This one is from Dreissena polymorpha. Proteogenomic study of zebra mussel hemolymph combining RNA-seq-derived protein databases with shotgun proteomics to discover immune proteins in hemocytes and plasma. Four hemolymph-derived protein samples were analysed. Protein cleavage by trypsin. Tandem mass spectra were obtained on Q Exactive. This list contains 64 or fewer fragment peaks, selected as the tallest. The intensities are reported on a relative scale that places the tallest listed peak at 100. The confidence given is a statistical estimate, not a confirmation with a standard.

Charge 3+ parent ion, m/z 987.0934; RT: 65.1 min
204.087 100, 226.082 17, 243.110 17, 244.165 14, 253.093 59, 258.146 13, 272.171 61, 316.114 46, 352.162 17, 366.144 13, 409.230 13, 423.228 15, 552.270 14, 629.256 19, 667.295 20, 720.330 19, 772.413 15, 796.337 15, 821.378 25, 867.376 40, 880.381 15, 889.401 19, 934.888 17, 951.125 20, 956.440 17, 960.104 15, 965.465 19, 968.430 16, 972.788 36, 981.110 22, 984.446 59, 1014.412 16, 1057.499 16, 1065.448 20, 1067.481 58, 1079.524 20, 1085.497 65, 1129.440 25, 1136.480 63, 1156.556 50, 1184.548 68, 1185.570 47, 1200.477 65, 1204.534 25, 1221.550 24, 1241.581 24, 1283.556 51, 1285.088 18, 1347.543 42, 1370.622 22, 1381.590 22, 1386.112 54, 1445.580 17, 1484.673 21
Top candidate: YDRGEVTYTVGENQFADM[Oxidation]AEDEFEK (99%)
Modifications: oxidation on M18; Molecular formula: C127H183N31O49S; Calculated monoisotopic mass: 2958.2502 Da; Bond coverage: 17 of 24; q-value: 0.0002; Neutral mass: 2958.258 Da; Order taken from the database: Y1-V6, F23-K25
Peak identities: 423.228 y3 | 552.270 y4 | 667.295 y5 | 796.337 y6 | 867.376 y7 | 1014.412 y8 | 1129.440 y9 | 1200.477 y10 | 1347.543 y11 | 720.330 b6 | 821.378 b7 | 984.446 b8 | 1085.497 b9 | 1184.548 b10 | 1241.581 b11 | 1370.622 b12 | 1484.673 b13 | 258.146 y2-18 | 1136.480 y10-64 | 352.162 b6-17(2+) | 1067.481 b9-18 | 1057.499 a9 | 316.114 AED internal